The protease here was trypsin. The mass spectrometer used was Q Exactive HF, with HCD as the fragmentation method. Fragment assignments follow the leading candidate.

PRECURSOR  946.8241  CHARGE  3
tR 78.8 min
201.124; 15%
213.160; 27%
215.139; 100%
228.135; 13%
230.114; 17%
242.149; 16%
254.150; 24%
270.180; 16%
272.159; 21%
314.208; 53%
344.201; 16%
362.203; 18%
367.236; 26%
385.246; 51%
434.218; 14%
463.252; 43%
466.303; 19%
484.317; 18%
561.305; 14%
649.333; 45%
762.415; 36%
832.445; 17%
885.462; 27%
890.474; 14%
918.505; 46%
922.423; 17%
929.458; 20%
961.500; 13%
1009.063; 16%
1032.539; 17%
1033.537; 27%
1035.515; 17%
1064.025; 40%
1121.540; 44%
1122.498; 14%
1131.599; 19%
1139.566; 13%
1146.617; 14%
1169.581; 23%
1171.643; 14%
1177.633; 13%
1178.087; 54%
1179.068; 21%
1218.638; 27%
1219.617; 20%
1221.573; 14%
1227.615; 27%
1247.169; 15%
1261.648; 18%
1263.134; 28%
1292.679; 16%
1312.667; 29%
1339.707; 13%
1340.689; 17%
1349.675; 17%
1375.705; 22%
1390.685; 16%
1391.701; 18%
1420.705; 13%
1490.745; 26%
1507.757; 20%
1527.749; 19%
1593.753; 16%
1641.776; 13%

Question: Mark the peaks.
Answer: 362.203 y3 +NTK, 463.252 y4 +T, 649.333 y5 +W, 762.415 y6 +L, 918.505 y8 +GV, 1033.537 y9 +D, 1146.617 y10 +L, 1261.648 y11 +D, 1390.685 y12 +E, 1527.749 y13 +H, 1641.776 y14 +N, 1064.025 y19(2+), 1121.540 y20(2+) +D, 1178.087 y21(2+) +L, 1227.615 y22(2+) +V, 1263.134 y23(2+) +A, 1312.667 y24(2+) +V, 215.139 b2 +TI, 314.208 b3 +V, 385.246 b4 +A, 484.317 b5 +V, 367.236 b4-H2O, 466.303 b5-H2O, 213.160 int(IV), 228.135 int(LN), 270.180 int(VAV)

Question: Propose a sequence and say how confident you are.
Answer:
* TIVAVLDSGIDLNHEDLDGVLWTNTK (confidence 0.99)

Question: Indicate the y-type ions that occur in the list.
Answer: y3, y4, y5, y6, y8, y9, y10, y11, y12, y13, y14, y19, y20, y21, y22, y23 and y24.

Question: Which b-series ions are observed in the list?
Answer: b2, b3, b4 and b5.

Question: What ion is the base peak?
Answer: It is b2 at m/z 215.139: the first 2 residues (TI), charge 1+.

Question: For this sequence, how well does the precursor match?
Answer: Computed m/z 946.8222, giving +2.0 ppm error.